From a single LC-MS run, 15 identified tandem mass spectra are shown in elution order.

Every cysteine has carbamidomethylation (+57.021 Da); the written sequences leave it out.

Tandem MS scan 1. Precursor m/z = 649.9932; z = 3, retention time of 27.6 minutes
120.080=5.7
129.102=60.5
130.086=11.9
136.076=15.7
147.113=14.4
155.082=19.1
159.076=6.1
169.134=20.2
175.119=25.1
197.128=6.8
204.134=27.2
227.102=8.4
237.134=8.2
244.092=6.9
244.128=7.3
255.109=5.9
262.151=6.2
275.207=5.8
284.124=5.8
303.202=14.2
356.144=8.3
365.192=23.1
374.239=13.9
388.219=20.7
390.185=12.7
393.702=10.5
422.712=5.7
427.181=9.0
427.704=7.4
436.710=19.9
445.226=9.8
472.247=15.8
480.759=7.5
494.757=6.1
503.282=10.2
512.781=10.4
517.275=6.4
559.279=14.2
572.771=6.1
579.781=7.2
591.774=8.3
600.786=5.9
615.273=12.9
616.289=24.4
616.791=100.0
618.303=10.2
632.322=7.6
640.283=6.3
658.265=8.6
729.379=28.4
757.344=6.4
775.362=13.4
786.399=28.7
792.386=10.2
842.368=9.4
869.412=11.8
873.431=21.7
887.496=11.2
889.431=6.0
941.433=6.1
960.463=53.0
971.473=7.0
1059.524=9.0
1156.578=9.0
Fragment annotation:
120.080	imm F
129.102	y1-H2O
130.086	y1-NH3
147.113	y1
204.134	y2
284.124	GPE internal
303.202	y3
356.144	EEP internal
365.192	y7++
374.239	y4
393.702	y8++
427.181	PEEA internal
436.710	b7-NH3++
445.226	b7++
494.757	b8++
503.282	y5
517.275	b4-NH3
632.322	y6
729.379	y7
775.362	b6-NH3
786.399	y8
792.386	b6
873.431	y9
889.431	b7
960.463	y10
971.473	b8-NH3
1059.524	y11
1156.578	y12
Rank 1: (+43.01)-KFSKEEPVSSGPEEAVGK (almost certain)

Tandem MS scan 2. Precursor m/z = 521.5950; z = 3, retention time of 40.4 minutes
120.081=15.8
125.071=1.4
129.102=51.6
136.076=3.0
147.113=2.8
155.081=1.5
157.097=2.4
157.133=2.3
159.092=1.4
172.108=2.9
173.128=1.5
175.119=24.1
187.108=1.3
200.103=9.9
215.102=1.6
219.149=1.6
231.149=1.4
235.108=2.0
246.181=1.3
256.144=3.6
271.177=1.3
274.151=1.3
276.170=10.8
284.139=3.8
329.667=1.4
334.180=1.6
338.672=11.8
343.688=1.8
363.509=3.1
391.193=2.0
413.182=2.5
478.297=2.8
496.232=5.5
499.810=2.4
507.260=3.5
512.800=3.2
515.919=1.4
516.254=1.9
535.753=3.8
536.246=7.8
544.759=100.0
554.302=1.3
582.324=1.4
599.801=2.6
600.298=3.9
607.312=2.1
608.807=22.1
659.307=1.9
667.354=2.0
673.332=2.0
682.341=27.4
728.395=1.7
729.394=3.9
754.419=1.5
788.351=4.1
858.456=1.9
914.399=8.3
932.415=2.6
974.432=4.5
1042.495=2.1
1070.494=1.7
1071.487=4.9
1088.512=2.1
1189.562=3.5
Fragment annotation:
120.081	imm F
159.092	imm W
172.108	a2
175.119	y1
200.103	b2
256.144	PW-CO internal
274.151	y4++
276.170	FK internal
284.139	PW internal
329.667	y5-H2O++
338.672	y5++
391.193	y3
413.182	PWE internal
496.232	y7++
515.919	parent-NH3+++
516.254	parent-NH3+++ iso1
535.753	y8-H2O++
536.246	y8-NH3++
544.759	y8++
599.801	y9-H2O++
600.298	y9-NH3++
608.807	y9++
659.307	y5-NH3
673.332	y10-H2O++
682.341	y10++
788.351	y6-NH3
974.432	y7-NH3
1070.494	y8-H2O
1071.487	y8-NH3
1088.512	y8
Rank 1: (+43.01)-GVFKPWEERTDR (almost certain)

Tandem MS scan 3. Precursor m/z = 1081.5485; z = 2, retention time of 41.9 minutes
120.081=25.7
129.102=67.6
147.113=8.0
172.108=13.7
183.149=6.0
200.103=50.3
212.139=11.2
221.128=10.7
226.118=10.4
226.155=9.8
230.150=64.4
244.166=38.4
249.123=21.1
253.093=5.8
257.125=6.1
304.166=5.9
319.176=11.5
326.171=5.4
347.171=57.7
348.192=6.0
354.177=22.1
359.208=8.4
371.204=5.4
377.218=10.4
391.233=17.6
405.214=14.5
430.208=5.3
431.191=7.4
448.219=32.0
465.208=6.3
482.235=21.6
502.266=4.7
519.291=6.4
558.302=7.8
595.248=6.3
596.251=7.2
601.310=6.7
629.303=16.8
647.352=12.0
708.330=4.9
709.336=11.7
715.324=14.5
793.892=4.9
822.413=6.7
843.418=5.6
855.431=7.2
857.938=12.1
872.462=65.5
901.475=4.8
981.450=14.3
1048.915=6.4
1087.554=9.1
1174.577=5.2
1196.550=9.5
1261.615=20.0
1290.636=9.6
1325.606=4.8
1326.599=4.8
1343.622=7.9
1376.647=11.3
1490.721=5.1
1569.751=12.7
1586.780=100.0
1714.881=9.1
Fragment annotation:
120.081	imm F
129.102	y1-H2O
147.113	y1
172.108	a2
200.103	b2
212.139	TK-H2O internal
221.128	FT-CO internal
226.118	QP internal
226.155	y2-H2O
230.150	TK internal
244.166	y2
249.123	FT internal
257.125	QQ internal
319.176	a3
326.171	PID internal
347.171	b3
348.192	VFT internal
354.177	QPQ internal
359.208	FTK-H2O internal
377.218	FTK internal
391.233	y3
430.208	b4-H2O
448.219	b4
482.235	QPQQ internal
502.266	y4-NH3
519.291	y4
558.302	b5-H2O
629.303	PQQQF internal
647.352	y5
793.892	y14++
855.431	y7-NH3
857.938	y15++
872.462	y7
901.475	b8
1087.554	y9
1174.577	y10
1261.615	y11
1290.636	b12
1376.647	y12
1569.751	y14-NH3
1586.780	y14
1714.881	y15
Rank 1: (+43.01)-GVFTKPIDSSSQPQQQFPK (almost certain)

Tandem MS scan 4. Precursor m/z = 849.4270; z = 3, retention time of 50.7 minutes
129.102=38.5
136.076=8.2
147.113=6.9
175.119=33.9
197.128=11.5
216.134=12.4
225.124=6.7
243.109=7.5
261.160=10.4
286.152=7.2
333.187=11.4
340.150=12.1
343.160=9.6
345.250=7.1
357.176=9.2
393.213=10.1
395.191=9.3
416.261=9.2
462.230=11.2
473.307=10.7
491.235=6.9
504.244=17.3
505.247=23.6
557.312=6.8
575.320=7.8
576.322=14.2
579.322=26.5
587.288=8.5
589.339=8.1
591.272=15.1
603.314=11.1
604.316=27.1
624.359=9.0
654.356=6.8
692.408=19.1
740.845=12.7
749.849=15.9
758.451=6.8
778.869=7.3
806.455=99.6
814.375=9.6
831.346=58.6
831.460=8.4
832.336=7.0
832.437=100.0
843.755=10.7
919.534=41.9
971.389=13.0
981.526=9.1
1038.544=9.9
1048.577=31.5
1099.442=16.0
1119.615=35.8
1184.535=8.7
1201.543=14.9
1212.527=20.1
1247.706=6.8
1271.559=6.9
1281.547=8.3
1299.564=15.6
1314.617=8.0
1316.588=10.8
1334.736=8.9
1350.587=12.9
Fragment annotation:
136.076	imm Y
175.119	y1
197.128	a2
216.134	SK internal
225.124	b2
286.152	y2-NH3
340.150	b3
357.176	EIN internal
416.261	y3
579.322	y4
624.359	y10++
692.408	y5
740.845	b13-H2O++
749.849	b13++
806.455	y6
814.375	b14++
843.755	parent-NH3+++
919.534	y7
971.389	b8
1038.544	y17++
1048.577	y8
1099.442	b9
1119.615	y9
1184.535	a10
1212.527	b10
1247.706	y10
1271.559	a11
1281.547	b11-H2O
1299.564	b11
1334.736	y11
Rank 1: (-17.03)-QIDMDNDRQLSKAEINLYLQR (almost certain)

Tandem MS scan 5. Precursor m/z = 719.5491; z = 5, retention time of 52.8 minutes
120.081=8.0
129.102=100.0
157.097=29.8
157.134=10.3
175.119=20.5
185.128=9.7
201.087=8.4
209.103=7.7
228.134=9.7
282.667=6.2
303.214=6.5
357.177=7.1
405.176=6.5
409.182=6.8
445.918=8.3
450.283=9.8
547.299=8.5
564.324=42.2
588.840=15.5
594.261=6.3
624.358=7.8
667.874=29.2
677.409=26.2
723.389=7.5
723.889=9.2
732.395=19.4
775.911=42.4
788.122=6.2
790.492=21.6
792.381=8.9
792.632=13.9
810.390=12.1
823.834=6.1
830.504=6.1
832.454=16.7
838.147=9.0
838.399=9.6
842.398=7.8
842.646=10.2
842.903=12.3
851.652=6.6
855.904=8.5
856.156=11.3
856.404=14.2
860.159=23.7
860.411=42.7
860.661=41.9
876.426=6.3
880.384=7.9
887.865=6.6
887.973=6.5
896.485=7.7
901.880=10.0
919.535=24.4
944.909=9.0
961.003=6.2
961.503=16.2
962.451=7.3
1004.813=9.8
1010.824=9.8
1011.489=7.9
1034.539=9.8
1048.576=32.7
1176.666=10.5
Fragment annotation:
120.081	imm F
129.102	a1
157.097	b1
175.119	y1
201.087	AE internal
209.103	AH internal
228.134	b2
282.667	y4++
303.214	y2
357.177	b3
405.176	FEQ internal
409.182	AEAH internal
450.283	y3
547.299	y4-NH3
564.324	y4
588.840	y9++
624.358	y10++
667.874	y11++
677.409	y5
723.389	y12-H2O++
723.889	y12-NH3++
732.395	y12++
775.911	y13++
790.492	y6
832.454	y14++
887.973	y15-NH3++
896.485	y15++
901.880	b14++
919.535	y7
961.003	y16++
1034.539	y17++
1048.576	y8
1176.666	y9
Rank 1: (+43.01)-LAEAHQQECCQKFEQLSESAKEELINFKR (almost certain)

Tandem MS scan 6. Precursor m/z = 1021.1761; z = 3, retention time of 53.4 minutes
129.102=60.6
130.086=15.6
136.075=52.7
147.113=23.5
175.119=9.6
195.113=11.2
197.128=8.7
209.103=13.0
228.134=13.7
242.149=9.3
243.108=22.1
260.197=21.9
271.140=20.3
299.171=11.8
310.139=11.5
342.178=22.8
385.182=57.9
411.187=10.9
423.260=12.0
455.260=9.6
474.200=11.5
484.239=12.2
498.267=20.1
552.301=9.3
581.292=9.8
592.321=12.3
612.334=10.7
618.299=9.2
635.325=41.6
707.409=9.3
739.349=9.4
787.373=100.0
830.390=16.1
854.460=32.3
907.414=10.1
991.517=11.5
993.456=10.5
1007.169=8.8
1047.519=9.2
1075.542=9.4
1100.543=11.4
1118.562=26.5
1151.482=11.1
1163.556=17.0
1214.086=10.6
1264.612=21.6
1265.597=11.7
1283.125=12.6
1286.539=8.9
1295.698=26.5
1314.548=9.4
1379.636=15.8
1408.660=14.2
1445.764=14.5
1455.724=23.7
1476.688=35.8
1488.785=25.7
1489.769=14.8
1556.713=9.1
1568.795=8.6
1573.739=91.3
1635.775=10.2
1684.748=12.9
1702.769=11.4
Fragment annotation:
129.102	y1-H2O
130.086	y1-NH3
136.075	imm Y
147.113	y1
195.113	PP internal
197.128	PV internal
228.134	NI internal
243.108	QN internal
260.197	y2
271.140	b2
310.139	PPD internal
385.182	b3
411.187	PPDT internal
423.260	y3
484.239	PVESA internal
498.267	b4
552.301	y4
581.292	PPDTGL internal
612.334	PVESAK internal
618.299	b5-NH3
635.325	b5
787.373	y13++
830.390	y6
993.456	y7
1047.519	b9
1100.543	b10-H2O
1118.562	b10
1163.556	y9
1264.612	y10
1379.636	y11
1476.688	y12
1488.785	b13
1556.713	y13-NH3
1568.795	b14-NH3
1573.739	y13
1702.769	y14
Rank 1: (+43.01)-VQNIHPVESAKIEPPDTGLYYDEYLK (almost certain)

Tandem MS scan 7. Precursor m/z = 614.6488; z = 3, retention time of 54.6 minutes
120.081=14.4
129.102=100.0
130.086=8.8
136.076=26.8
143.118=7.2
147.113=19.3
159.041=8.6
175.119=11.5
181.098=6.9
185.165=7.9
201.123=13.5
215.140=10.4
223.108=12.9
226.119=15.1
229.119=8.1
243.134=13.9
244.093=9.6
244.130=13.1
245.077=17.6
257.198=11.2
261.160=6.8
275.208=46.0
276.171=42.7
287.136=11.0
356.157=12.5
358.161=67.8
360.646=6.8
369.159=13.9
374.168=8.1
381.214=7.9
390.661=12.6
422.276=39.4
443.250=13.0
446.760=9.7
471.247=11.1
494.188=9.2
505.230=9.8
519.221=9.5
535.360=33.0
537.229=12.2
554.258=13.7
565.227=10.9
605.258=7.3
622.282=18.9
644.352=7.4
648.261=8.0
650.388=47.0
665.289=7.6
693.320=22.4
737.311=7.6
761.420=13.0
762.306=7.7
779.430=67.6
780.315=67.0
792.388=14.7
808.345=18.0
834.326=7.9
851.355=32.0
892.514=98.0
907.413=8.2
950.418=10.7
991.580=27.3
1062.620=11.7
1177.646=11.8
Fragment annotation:
120.081	imm F
129.102	y1-H2O
130.086	y1-NH3
136.076	imm Y
147.113	y1
159.041	b1
201.123	DI-CO internal
215.140	LE-CO internal
229.119	DI internal
243.134	LE internal
244.093	QD internal
245.077	ED internal
257.198	y2-H2O
261.160	IF internal
275.208	y2
276.171	FK internal
287.136	b2
356.157	b3-H2O
358.161	LED internal
374.168	b3
381.214	y6-H2O++
390.661	b6++
422.276	y3
446.760	y7++
471.247	LEDI internal
494.188	SYQD internal
505.230	EDIF internal
519.221	b4-H2O
535.360	y4
537.229	b4
644.352	y11-H2O++
648.261	b5-NH3
650.388	y5
665.289	b5
761.420	y6-H2O
762.306	b6-H2O
779.430	y6
780.315	b6
834.326	b7-NH3
851.355	b7
892.514	y7
950.418	b8
991.580	y8
1062.620	y9
1177.646	y10
Rank 1: (+43.01)-DKSYQDAVLEDIFKK (almost certain)

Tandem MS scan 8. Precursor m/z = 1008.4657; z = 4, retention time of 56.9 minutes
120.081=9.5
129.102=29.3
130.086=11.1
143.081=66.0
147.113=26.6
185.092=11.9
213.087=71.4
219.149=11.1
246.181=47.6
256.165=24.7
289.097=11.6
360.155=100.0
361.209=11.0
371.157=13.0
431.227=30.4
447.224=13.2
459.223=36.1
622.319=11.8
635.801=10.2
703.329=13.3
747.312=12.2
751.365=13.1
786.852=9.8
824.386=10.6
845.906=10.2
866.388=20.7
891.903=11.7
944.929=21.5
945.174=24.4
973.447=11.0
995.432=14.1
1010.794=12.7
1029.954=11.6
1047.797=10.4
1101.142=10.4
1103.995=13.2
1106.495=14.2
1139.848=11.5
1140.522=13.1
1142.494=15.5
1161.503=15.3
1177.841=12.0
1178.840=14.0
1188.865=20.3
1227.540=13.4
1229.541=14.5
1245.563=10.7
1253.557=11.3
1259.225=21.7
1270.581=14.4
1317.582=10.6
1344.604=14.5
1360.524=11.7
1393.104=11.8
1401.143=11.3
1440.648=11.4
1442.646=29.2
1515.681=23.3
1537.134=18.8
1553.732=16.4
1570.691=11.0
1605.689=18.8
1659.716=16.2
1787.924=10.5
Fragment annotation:
120.081	imm F
129.102	y1-H2O
130.086	y1-NH3
143.081	b1
147.113	y1
246.181	y2
256.165	b2
360.155	PDF internal
361.209	y3
459.223	PDFV internal
622.319	y5
635.801	y10++
747.312	PDFVCQ internal
751.365	y6
866.388	y7
995.432	y8
1106.495	y30+++
1142.494	y9
1229.541	y22++
1253.557	y10-NH3
1259.225	y34+++
1270.581	y10
1442.646	y12
1570.691	y29-NH3++
1605.689	y13
Rank 1: (+43.01)-VIPDFVCQGGDITKHDGTGGQSIYGDKFEDENFDVK (highly likely)

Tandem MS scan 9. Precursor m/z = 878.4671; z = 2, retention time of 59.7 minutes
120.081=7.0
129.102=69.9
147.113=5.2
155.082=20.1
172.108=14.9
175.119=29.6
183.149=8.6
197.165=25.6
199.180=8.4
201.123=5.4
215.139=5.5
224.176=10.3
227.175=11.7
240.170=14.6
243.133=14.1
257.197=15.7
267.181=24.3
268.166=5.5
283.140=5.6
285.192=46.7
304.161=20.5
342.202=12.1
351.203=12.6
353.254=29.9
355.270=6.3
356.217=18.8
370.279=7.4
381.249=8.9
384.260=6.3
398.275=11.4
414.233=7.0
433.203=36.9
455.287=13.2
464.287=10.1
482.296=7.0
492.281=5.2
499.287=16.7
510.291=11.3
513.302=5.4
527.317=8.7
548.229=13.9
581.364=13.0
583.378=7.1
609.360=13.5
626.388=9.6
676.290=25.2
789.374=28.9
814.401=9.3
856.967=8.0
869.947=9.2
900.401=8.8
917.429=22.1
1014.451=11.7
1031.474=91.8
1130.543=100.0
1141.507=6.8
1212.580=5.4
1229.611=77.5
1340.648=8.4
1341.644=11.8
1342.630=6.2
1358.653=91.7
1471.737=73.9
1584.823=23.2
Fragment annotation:
172.108	b1
175.119	y1
199.180	IL-CO internal
215.139	LE-CO internal
227.175	IL internal
243.133	LE internal
257.197	a2
267.181	b2-H2O
268.166	b2-NH3
285.192	b2
304.161	y2
342.202	LEV internal
356.217	ILE internal
370.279	a3
381.249	b3-NH3
398.275	b3
433.203	y3
455.287	ILEV internal
510.291	b4-NH3
527.317	b4
548.229	y4
609.360	b5-NH3
626.388	b5
676.290	y5
789.374	y6
869.947	parent-NH3++
900.401	y7-NH3
917.429	y7
1014.451	y8-NH3
1031.474	y8
1130.543	y9
1212.580	y10-NH3
1229.611	y10
1340.648	y11-H2O
1341.644	y11-H2O iso1
1358.653	y11
1471.737	y12
1584.823	y13
Rank 1: (+43.01)-KILEVVNQIQDEER (almost certain)

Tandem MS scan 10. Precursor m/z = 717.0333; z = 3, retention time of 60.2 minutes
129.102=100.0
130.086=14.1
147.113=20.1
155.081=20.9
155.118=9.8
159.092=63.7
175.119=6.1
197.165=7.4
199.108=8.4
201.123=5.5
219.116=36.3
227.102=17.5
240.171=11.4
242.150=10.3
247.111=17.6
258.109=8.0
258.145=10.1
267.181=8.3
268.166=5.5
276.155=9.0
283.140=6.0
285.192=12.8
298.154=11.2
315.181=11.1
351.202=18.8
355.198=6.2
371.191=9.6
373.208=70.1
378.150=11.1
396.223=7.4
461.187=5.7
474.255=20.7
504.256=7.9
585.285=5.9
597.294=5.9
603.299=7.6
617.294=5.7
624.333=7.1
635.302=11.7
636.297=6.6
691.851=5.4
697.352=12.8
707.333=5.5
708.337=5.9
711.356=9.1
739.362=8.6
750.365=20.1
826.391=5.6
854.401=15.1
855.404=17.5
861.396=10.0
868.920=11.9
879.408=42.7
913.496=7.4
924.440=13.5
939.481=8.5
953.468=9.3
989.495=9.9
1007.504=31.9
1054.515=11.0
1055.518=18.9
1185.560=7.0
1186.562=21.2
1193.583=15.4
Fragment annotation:
129.102	y1-H2O
130.086	y1-NH3
147.113	y1
159.092	imm W
199.108	TP internal
201.123	SL internal
227.102	PE internal
242.150	LQ internal
258.109	QE internal
258.145	y2-H2O
267.181	b2-H2O
268.166	b2-NH3
276.155	y2
285.192	b2
315.181	WK internal
355.198	y3-H2O
371.191	LQE internal
373.208	y3
396.223	b3-NH3
474.255	y4
504.256	y8++
585.285	y5-H2O
597.294	y9++
603.299	y5
624.333	b5-NH3
691.851	b11-NH3++
697.352	y11++
711.356	parent-NH3+++
739.362	b6-NH3
750.365	y6
826.391	b7-NH3
861.396	y7-H2O
868.920	y14++
879.408	y7
924.440	y15-NH3++
939.481	b8-NH3
989.495	y16++
1007.504	y8
1193.583	y9
Rank 1: (+43.01)-KLQEVDSLWKEFETPEK (almost certain)
Likely interfering peptide: M(+15.99)VMTVFACLMGR (2+, m/z 716.34): y1 175.119, b2 247.111, b3 378.150, y5 636.297, y6 707.333, y7 854.401, y8 953.468, y9 1054.515, y10 1185.560

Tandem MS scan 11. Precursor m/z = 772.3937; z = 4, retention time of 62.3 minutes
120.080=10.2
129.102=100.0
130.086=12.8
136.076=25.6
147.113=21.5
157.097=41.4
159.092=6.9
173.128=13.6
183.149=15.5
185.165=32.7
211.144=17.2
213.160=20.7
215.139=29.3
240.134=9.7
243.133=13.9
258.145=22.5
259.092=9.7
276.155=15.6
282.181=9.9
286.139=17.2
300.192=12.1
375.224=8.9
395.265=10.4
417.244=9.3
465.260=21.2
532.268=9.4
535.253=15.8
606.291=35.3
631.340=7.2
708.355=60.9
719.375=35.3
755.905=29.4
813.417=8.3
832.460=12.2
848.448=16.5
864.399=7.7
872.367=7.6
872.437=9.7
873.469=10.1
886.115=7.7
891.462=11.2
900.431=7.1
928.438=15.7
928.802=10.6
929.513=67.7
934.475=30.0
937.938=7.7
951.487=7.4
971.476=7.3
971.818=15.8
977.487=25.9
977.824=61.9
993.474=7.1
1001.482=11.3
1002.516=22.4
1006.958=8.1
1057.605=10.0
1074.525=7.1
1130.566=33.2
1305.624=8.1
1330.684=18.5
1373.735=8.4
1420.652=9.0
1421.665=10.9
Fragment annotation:
129.102	a1
130.086	y1-NH3
136.076	imm Y
147.113	y1
157.097	b1
183.149	PL-CO internal
185.165	VI-CO internal
211.144	PL internal
213.160	VI internal
215.139	IT internal
258.145	a2
259.092	EE internal
276.155	y2
286.139	b2
375.224	y3
395.265	PLIA internal
465.260	y8++
535.253	y4
606.291	y5
719.375	y6
755.905	y13++
813.417	y14++
832.460	y7
848.448	y22+++
872.367	b7
891.462	y23+++
929.513	y8
934.475	y24+++
951.487	y16++
977.487	y25+++
977.824	y25+++ iso1
1006.958	b17-NH3++
1057.605	y9
1373.735	y12
Rank 1: (+43.01)-LEEEGDRVITYLDHSTQKPLIACVEK (almost certain)

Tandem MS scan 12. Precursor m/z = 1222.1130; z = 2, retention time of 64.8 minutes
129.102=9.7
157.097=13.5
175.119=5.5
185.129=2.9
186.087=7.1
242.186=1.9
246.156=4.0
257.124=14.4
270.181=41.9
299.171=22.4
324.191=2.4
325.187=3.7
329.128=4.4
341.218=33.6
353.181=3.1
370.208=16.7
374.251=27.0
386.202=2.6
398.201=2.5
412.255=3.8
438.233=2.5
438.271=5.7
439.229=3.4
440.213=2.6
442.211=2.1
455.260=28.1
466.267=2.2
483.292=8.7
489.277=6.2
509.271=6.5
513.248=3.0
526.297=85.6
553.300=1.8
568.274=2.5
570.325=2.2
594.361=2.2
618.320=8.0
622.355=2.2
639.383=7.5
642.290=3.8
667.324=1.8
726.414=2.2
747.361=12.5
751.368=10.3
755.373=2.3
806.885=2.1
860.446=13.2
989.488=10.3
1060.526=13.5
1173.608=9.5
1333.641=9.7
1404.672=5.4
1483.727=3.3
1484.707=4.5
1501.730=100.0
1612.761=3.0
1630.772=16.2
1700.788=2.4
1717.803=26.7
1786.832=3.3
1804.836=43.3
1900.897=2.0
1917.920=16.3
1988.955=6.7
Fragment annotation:
129.102	a1
157.097	b1
175.119	y1
185.129	IA internal
186.087	AN internal
242.186	a2
246.156	y2
257.124	ANA internal
270.181	b2
299.171	IAN internal
329.128	PAC internal
341.218	b3
370.208	IANA internal
374.251	y3
386.202	NALS internal
438.233	b4-NH3
442.211	PACL internal
455.260	b4
489.277	y4
509.271	b5-NH3
513.248	PACLA internal
526.297	b5
618.320	y5
622.355	b6-NH3
639.383	b6
642.290	PACLAE internal
667.324	y11++
726.414	b7
747.361	y6
751.368	y13++
806.885	y14-H2O++
860.446	y7
989.488	y8
1060.526	y9
1173.608	y10
1333.641	y11
1404.672	y12
1483.727	y13-H2O
1484.707	y13-NH3
1501.730	y13
1612.761	y14-H2O
1630.772	y14
1700.788	y15-NH3
1717.803	y15
1786.832	y16-H2O
1804.836	y16
1900.897	y17-NH3
1917.920	y17
1988.955	y18
Rank 1: (+43.01)-IIANALSSEPACLAEIEEDKAR (almost certain)

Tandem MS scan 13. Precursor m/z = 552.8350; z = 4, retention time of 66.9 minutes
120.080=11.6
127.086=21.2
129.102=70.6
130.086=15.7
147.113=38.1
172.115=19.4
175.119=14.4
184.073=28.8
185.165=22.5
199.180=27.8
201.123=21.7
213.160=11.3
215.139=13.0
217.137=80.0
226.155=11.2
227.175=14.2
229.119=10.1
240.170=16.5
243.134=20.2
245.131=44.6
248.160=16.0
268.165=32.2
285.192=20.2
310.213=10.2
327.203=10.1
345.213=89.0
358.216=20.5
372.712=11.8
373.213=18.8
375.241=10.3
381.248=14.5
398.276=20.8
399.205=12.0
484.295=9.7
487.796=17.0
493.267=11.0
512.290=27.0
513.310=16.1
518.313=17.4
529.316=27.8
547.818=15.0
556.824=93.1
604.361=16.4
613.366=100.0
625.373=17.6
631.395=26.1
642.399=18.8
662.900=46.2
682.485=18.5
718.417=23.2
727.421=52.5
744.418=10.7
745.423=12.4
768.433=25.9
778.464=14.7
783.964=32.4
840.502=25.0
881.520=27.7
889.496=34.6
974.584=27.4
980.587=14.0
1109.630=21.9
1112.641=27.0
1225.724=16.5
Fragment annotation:
129.102	y1-H2O
130.086	y1-NH3
147.113	y1
185.165	VL-CO internal
199.180	LI-CO internal
201.123	LS internal
213.160	VL internal
215.139	LE-CO internal
226.155	PK internal
227.175	LI internal
229.119	EV internal
243.134	LE internal
248.160	y2
327.203	y3-H2O
345.213	y3
512.290	b4-NH3
513.310	y9++
529.316	b4
547.818	y10-H2O++
556.824	y10++
604.361	y11-H2O++
613.366	y11++
625.373	b5-NH3
642.399	b5
662.900	y12++
718.417	y13-H2O++
727.421	y13++
783.964	y14++
840.502	y15++
1112.641	y10
1225.724	y11
Rank 1: (+43.01)-MLIKLLEVLSGERLPKPTK (highly likely); alternatively MLIK(+43.01)LLEVLSGERLPKPTK (less likely)
Localization is not certain.

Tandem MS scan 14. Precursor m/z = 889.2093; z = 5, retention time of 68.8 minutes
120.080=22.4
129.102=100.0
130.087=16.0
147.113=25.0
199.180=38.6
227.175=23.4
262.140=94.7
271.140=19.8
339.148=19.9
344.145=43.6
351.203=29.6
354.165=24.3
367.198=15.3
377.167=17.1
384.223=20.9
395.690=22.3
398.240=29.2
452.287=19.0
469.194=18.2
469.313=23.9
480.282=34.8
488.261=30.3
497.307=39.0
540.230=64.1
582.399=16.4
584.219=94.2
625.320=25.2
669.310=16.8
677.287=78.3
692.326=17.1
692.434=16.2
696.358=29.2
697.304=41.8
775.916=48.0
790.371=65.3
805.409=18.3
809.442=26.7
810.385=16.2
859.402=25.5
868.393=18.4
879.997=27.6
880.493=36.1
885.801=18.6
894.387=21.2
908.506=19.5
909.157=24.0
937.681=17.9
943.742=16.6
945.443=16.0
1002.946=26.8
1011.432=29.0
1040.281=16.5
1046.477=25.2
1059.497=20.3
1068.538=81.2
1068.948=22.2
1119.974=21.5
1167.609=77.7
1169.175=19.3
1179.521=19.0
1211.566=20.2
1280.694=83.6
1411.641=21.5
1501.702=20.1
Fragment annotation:
120.080	imm F
129.102	y1-H2O
130.087	y1-NH3
147.113	y1
199.180	IL-CO internal
227.175	IL internal
262.140	y2
339.148	y5++
344.145	LDD internal
354.165	b3
377.167	y3
395.690	y6++
469.194	b4
540.230	y4
584.219	b5
669.310	a6
677.287	y5
697.304	b6
790.371	y6
810.385	b7
868.393	y15++
885.801	parent-NH3^5
894.387	y25+++
1011.432	y19++
1046.477	y9-NH3
1068.948	y20++
1501.702	b13
Rank 1: (-17.03)-QELDDILKFGTEELFKDEATDGGGDNKEGEDSSVIHYDDK (highly likely)

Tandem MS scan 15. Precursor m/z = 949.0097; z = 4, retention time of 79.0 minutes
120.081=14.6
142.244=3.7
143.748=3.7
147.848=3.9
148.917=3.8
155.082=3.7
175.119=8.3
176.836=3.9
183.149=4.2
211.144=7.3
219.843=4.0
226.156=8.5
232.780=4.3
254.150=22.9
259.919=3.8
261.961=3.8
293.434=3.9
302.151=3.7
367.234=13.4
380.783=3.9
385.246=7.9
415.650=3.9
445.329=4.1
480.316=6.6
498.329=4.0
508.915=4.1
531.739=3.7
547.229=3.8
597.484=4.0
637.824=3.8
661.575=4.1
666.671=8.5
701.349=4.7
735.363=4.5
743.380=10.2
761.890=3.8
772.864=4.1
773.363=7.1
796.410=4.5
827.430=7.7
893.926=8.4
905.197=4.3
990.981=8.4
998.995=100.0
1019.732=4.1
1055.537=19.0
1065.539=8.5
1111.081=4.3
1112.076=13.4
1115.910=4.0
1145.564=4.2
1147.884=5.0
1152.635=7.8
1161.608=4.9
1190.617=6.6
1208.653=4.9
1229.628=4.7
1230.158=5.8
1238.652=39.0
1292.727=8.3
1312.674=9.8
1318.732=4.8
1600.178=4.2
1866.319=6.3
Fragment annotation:
120.081	imm F
155.082	PG internal
175.119	y1
183.149	LP-CO internal
211.144	LP internal
254.150	b3-H2O
302.151	FPG internal
367.234	b4-H2O
385.246	b4
480.316	b5-H2O
498.329	b5
743.380	y7
772.864	y14++
773.363	y14++ iso1
893.926	y16++
998.995	y18++
1055.537	y19++
1112.076	y20++
1152.635	b11-H2O
1161.608	y21++
1238.652	y23++
Rank 1: ASLLIQQALTMFPGVLLPLLESCSVRPDASVSSHR (highly likely)

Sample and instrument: The specimen is from Homo sapiens. The enzyme used for digestion was trypsin. Note that fragmentation was by HCD.